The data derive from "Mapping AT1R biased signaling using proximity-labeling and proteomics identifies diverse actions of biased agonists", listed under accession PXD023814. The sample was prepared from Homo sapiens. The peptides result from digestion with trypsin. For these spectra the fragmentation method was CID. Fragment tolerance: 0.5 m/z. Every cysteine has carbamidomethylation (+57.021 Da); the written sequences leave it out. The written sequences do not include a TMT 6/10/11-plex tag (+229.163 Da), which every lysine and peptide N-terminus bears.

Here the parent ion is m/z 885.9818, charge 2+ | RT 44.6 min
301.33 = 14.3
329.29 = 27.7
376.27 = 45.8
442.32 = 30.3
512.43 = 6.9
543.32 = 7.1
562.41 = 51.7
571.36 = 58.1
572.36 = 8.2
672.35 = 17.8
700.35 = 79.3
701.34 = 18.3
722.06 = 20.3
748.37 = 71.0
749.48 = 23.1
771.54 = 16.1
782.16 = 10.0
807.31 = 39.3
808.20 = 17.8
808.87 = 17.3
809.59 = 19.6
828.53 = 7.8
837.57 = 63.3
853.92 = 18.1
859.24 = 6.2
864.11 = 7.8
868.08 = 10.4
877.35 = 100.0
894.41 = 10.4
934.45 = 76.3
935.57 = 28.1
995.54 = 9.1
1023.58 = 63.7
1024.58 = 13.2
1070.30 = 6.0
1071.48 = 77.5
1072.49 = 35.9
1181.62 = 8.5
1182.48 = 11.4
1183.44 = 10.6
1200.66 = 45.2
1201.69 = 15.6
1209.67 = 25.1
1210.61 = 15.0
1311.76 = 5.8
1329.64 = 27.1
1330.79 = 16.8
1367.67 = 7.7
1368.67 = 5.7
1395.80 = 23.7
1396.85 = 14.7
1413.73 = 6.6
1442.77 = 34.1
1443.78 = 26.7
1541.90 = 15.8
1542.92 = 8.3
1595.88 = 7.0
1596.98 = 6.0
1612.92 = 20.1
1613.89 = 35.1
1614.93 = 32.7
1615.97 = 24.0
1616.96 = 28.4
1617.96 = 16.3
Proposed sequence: VLEEHGEWWK
Assignment confidence: confident
Share of listed intensity explained: 69%; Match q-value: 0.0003; Source protein: Tyrosine-protein kinase Lyn (LYN, P07948); Position in protein: 92-101; Protein's organism: Homo sapiens; Order not fixed by the main ion series: none
Marked peaks: 301.33 (a1) | 329.29 (b1) | 376.27 (y1) | 442.32 (b2) | 512.43 (b7²⁺) | 543.32 (a3) | 562.41 (y2) | 571.36 (b3) | 572.36 (b3 M+1) | 672.35 (a4) | 700.35 (b4) | 701.34 (b4 M+1) | 722.06 (y9²⁺) | 748.37 (y3) | 749.48 (y3 M+1) | 837.57 (b5) | 894.41 (b6) | 934.45 (y5) | 935.57 (y5 M+1) | 995.54 (a7) | 1023.58 (b7) | 1024.58 (b7 M+1) | 1071.48 (y6) | 1072.49 (y6 M+1) | 1181.62 (a8) | 1200.66 (y7) | 1201.69 (y7 M+1) | 1209.67 (b8) | 1210.61 (b8 M+1) | 1311.76 (y8-H2O) | 1329.64 (y8) | 1330.79 (y8 M+1) | 1367.67 (a9) | 1395.80 (b9) | 1396.85 (b9 M+1) | 1442.77 (y9) | 1443.78 (y9 M+1)